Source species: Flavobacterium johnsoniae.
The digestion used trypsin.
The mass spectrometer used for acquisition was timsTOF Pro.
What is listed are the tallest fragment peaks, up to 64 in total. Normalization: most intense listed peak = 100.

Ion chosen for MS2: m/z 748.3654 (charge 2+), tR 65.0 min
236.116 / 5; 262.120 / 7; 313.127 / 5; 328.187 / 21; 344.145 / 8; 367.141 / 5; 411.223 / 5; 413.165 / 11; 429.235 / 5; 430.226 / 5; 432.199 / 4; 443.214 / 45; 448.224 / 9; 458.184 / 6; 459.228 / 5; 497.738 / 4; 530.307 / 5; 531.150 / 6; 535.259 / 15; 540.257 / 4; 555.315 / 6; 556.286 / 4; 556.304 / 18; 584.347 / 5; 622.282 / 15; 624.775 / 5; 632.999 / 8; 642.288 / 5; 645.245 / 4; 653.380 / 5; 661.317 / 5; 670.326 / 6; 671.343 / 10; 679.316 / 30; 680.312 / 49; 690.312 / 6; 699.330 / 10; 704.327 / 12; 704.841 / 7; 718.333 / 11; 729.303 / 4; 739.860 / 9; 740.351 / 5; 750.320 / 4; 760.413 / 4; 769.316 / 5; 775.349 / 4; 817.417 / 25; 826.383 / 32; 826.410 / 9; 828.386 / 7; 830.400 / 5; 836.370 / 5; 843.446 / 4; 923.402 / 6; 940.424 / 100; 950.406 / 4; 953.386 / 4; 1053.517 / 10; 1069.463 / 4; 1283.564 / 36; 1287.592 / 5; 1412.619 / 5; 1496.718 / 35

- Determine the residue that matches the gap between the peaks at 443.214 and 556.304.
  The step is 113.090; leucine or isoleucine (L/I) has residue mass 113.084 and matches it.

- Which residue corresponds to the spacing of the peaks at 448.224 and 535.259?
  Between the peaks lies a gap of 87.035, matching serine (S), for which the residue mass is 87.032.

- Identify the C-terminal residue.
  Residue: arginine (R).

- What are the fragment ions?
  262.120 int. NF; 328.187 b3; 344.145 int. IDD; 430.226 y3-H2O; 443.214 b4; 448.224 y3; 535.259 y4; 556.304 b5; 622.282 y5; 642.288 y11++; 661.317 y6-H2O; 679.316 y6; 690.312 y12-NH3++; 739.860 parent-NH3++; 817.417 b7; 826.383 y7; 923.402 y8-NH3; 940.424 y8; 1053.517 y9; 1283.564 y11

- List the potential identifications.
  VIDDINFGSSSWR
Assignment confidence: confident, 99%
Lower-ranked matches: none

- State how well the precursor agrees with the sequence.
  theoretical_mz=748.3624; error=+4.0 ppm.

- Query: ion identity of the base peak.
  m/z 940.424 is assigned as y8, that is, the last 8 residues (NFGSSSWR), charge 1+.

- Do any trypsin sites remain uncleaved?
  The peptide contains none.

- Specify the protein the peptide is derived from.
  Outer membrane protein assembly factor BamA (SAMN05444388_11393, A0A1M5UC54), residues 745 to 757.